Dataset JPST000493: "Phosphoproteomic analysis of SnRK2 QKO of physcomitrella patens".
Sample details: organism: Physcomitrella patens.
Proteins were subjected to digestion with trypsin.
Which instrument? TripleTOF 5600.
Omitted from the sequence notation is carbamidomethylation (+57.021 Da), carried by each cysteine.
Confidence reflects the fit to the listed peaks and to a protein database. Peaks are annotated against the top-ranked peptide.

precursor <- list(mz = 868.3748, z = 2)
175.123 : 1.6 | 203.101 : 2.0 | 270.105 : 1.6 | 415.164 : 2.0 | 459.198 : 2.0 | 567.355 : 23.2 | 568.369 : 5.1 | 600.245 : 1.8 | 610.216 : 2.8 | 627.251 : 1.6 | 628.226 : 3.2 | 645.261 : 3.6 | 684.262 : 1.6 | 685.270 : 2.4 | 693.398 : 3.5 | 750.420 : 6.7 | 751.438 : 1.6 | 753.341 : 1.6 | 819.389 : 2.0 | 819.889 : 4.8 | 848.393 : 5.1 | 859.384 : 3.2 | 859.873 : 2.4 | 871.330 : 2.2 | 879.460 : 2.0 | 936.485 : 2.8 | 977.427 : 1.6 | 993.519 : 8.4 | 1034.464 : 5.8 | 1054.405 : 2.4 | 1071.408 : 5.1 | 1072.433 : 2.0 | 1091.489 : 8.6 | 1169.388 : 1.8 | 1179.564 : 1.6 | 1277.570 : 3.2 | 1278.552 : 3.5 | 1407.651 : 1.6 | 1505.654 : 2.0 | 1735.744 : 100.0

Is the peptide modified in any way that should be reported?
Yes: phosphorylation on S12.

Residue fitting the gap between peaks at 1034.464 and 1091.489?
Observed difference: 57.025. Matching residue: glycine (G). Residue mass: 57.021.

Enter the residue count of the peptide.
Length: 17 residues.

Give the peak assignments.
ion	m/z
y5	567.355
y8	848.393
y9	977.427
y10	1034.464
y11	1091.489
y12	1277.570
y15	1505.654
y15^2	753.341
b6	645.261
b12	1169.388
y7-H3PO4	693.398
y8-H3PO4	750.420
y9-H3PO4	879.460
y10-H3PO4	936.485
y11-H3PO4	993.519
y15-H3PO4	1407.651
b3-H2O	270.105
b6-H2O	627.251
b6-NH3	628.226
b7-H2O	684.262
b7-NH3	685.270
b9-NH3	871.330
b12-H3PO4	1071.408
a2	203.101
precursor-H3PO4^2	819.389
precursor-H2O^2	859.384
precursor-NH3^2	859.873
precursor	1735.744

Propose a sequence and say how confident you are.
TEGGNWGGEGGS(ph)PPVVR (99%)

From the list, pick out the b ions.
b6 and b12.

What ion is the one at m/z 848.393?
Peak m/z 848.393 -> y8: the last 8 residues (GGSPPVVR), charge 1+.

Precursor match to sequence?
The theoretical value, m/z 868.3754, yields a relative error of -0.7 ppm.

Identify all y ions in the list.
y5, y8, y9, y10, y11, y12 and y15.